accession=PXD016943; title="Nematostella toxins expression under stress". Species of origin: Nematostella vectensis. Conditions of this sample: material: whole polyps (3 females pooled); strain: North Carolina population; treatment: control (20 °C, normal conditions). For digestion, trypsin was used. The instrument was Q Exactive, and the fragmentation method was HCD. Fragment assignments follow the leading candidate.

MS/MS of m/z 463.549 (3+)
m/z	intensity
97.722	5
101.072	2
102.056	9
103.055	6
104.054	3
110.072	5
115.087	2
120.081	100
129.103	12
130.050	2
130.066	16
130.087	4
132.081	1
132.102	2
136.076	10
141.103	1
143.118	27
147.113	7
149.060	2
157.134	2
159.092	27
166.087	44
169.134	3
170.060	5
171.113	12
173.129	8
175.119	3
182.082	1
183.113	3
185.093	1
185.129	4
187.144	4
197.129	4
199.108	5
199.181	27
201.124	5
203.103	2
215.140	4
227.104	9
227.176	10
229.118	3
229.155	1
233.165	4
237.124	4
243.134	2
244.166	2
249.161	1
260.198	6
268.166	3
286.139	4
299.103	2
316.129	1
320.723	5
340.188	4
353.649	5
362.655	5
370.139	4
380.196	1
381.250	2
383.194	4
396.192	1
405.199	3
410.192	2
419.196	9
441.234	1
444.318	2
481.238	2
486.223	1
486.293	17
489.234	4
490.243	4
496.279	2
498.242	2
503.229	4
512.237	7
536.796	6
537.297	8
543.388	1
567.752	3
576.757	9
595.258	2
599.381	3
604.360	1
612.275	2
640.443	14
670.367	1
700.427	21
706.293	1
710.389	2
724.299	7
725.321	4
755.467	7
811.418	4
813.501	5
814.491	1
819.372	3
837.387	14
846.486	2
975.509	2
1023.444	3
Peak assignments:
  166.087 y1 +F
  237.124 y2 +A
  595.258 b5
  724.299 b6 +E
  362.655 b6 2+
  837.387 b7 +L
  419.196 b7 2+
  512.237 b8 2+ +W
  576.757 b9 2+ +E
  612.275 b10 2+ +A
  706.293 b6-H2O
  353.649 b6-H2O 2+
  819.372 b7-H2O
  410.192 b7-H2O 2+
  503.229 b8-H2O 2+
  567.752 b9-H2O 2+
  102.056 a1
  215.140 EL-CO internal
  243.134 EL internal
  316.129 WE internal
  380.196 HEL internal
  110.072 imm. H
  120.081 imm. F
  159.092 imm. W
Proposed peptides: {"EGDRHELWEAF": "99%"}
Modified residues: none
Elemental formula: C62H85N17O20
Explained intensity: 42%
Bonds covered: 6 of 10
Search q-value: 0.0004
Protein: RRM domain-containing protein (NEMVEDRAFT_v1g141808, A7T1I6)
Protein's organism: Nematostella vectensis
Termini: one end was not made by the enzyme